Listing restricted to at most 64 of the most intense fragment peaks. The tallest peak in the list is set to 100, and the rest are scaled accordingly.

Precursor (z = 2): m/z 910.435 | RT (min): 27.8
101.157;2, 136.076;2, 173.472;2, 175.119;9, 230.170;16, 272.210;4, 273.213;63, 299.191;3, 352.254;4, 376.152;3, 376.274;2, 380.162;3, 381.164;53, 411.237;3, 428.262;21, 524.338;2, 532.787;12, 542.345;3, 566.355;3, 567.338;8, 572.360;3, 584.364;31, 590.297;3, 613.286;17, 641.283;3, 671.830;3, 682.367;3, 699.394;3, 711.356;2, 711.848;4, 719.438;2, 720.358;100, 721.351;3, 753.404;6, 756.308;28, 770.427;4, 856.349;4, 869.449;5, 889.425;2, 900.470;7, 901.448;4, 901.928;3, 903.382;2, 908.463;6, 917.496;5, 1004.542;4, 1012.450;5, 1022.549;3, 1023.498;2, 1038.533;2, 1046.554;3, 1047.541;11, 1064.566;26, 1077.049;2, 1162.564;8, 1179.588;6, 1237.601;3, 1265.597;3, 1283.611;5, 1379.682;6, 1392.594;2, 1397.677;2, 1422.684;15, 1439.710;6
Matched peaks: 175.119 -> y1 +R; 428.262 -> y4 +PGV; 584.364 -> y5 +R; 699.394 -> y6 +D; 770.427 -> y7 +A; 917.496 -> y8 +F; 1064.566 -> y9 +F; 532.787 -> y9^2; 1179.588 -> y10 +D; 590.297 -> y10^2; 671.830 -> y11^2 +Y; 1439.710 -> y12 +P; 720.358 -> y12^2; 381.164 -> b1 +[+229.1629]-C[+47.9847]; 641.283 -> b3 +PY; 756.308 -> b4 +D; 903.382 -> b5 +F; 411.237 -> y4-NH3; 567.338 -> y5-NH3; 682.367 -> y6-NH3; 753.404 -> y7-NH3; 900.470 -> y8-NH3; 1046.554 -> y9-H2O; 1047.541 -> y9-NH3; 1162.564 -> y10-NH3; 1422.684 -> y12-NH3; 711.356 -> y12-H2O^2; 711.848 -> y12-NH3^2; 613.286 -> a3; 901.928 -> parent-NH3^2; 376.152 -> int. PYD; 136.076 -> imm Y; 230.170 -> tag ion
Leading candidate: [+229.1629]-C[+47.9847]PYDFFADRPGVR [0.90]
Modifications: a TMT 6/10/11-plex tag on the N-terminus and trioxidation on C1
Elemental formula: C78[13C]4H119N20[15N]O24S
Calculated monoisotopic mass: 1818.8562 Da
Matched intensity: 73%
Cleavages seen: 10 of 12
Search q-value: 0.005
Neutral mass: 1818.855 Da
Order not fixed by the main ion series: P10-V12

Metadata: The sample was taken from Chlamydomonas reinhardtii. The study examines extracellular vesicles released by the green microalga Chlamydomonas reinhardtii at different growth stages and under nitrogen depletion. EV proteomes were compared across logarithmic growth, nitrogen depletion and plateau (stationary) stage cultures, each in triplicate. Sample conditions: material: extracellular vesicles from culture medium. The peptides come from proteins digested with trypsin. Note that the data were acquired on Orbitrap Fusion with HCD fragmentation.